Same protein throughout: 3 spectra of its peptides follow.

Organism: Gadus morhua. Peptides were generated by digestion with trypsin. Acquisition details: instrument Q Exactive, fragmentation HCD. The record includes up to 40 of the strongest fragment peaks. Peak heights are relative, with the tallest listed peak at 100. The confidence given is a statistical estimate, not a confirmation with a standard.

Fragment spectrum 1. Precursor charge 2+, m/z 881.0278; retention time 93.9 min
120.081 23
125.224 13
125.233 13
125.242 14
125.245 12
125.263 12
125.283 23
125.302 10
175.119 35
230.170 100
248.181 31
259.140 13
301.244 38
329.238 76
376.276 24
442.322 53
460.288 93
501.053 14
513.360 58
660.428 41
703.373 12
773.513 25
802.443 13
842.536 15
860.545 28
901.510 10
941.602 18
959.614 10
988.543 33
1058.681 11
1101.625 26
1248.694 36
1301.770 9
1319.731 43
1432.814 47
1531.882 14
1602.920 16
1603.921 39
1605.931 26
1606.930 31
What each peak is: 120.081 is Imm-F; 175.119 is y1; 230.170 is whole tag; 259.140 is y2-17; 301.244 is a1; 329.238 is b1; 442.322 is b2; 460.288 is y4; 513.360 is b3; 660.428 is b4; 703.373 is y7; 773.513 is b5; 802.443 is y8; 842.536 is b6-18; 860.545 is b6; 901.510 is y9; 941.602 is b7-18; 959.614 is b7; 988.543 is y10; 1058.681 is b8; 1101.625 is y11; 1248.694 is y12; 1301.770 is b11; 1319.731 is y13; 1432.814 is y14
Ranked matches:
#1 [TMT6plex]-VLAFLSVVAGDALTR (prob. 0.99)

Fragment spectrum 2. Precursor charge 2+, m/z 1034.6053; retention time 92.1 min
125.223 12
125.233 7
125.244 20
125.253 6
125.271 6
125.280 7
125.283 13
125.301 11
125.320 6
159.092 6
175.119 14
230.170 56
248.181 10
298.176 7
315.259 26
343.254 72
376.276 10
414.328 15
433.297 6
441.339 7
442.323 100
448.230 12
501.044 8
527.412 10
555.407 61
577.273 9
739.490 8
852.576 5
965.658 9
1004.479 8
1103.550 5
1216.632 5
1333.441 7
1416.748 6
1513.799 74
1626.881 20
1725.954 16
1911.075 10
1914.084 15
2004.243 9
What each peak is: 159.092 is Imm-W; 175.119 is y1; 230.170 is whole tag; 298.176 is internal-LPS; 315.259 is a1; 343.254 is b1; 414.328 is a2; 442.323 is b2; 448.230 is y3; 527.412 is a3; 555.407 is b3; 577.273 is y4; 739.490 is b5; 852.576 is b6; 965.658 is b7; 1004.479 is y8; 1103.550 is y9; 1216.632 is y10; 1416.748 is y12; 1513.799 is y13; 1626.881 is y14; 1725.954 is y15
Ranked matches:
#1 [TMT6plex]-LVLPSLLVALNEESWR (prob. 0.99)

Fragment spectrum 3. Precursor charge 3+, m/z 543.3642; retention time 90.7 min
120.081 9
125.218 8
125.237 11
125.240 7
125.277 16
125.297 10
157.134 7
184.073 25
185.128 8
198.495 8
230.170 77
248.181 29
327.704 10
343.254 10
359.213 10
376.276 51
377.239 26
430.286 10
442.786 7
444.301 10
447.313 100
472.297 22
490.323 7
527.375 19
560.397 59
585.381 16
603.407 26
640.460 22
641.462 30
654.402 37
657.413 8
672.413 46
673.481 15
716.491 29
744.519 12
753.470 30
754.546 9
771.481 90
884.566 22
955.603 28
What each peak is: 157.134 is internal-IA-28; 185.128 is internal-IA; 230.170 is whole tag; 359.213 is b1; 376.276 is y1; 430.286 is y2-17; 444.301 is a2; 447.313 is y2; 472.297 is b2; 560.397 is y3; 585.381 is b3; 654.402 is b4-18; 672.413 is b4; 673.481 is y4; 744.519 is y5; 753.470 is b5-18; 771.481 is b5; 884.566 is b6; 955.603 is b7
Ranked matches:
#1 [TMT6plex]-ELISVIALLAK[TMT6plex] (prob. 0.99)

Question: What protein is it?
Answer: GCN1 activator of EIF2AK4 (GCN1, A0A8C5CDD9).